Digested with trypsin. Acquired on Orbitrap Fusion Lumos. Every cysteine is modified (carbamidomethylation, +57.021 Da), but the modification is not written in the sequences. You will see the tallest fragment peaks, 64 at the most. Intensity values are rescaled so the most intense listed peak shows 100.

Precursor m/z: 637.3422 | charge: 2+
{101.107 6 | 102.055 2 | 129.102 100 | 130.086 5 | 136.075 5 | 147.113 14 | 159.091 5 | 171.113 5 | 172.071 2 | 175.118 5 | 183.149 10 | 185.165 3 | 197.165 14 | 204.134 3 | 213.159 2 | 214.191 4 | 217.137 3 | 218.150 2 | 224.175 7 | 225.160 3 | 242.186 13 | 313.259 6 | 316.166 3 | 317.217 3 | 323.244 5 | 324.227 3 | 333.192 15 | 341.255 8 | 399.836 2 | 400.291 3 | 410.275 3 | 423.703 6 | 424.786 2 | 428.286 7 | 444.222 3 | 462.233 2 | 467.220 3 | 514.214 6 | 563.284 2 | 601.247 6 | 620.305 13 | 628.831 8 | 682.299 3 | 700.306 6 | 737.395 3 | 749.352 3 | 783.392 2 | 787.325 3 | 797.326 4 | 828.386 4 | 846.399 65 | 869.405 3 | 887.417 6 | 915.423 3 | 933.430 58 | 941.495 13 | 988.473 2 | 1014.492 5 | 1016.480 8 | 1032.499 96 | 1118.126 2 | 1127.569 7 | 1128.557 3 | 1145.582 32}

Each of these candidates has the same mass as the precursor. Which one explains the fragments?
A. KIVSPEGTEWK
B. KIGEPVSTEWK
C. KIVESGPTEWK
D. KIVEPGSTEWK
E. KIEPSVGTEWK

Final answer: A, KIVSPEGTEWK.

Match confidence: 99%
Matched peaks: 147.113 y1 | 333.192 y2 | 462.233 y3 | 563.284 y4 | 620.305 y5 | 749.352 y6 | 846.399 y7 | 423.703 y7²⁺ | 933.430 y8 | 467.220 y8²⁺ | 1032.499 y9 | 1145.582 y10 | 242.186 b2 | 341.255 b3 | 428.286 b4 | 941.495 b9 | 1127.569 b10 | 129.102 y1-H2O | 130.086 y1-NH3 | 316.166 y2-NH3 | 444.222 y3-H2O | 828.386 y7-H2O | 915.423 y8-H2O | 1014.492 y9-H2O | 1128.557 y10-NH3 | 224.175 b2-H2O | 225.160 b2-NH3 | 323.244 b3-H2O | 324.227 b3-NH3 | 410.275 b4-H2O | 101.107 a1 | 214.191 a2 | 313.259 a3 | 400.291 a4 | 628.831 precursor-NH3²⁺ | 185.165 int IV-CO | 213.159 int IV | 514.214 int PEGTE | 102.055 imm(E) | 159.091 imm(W)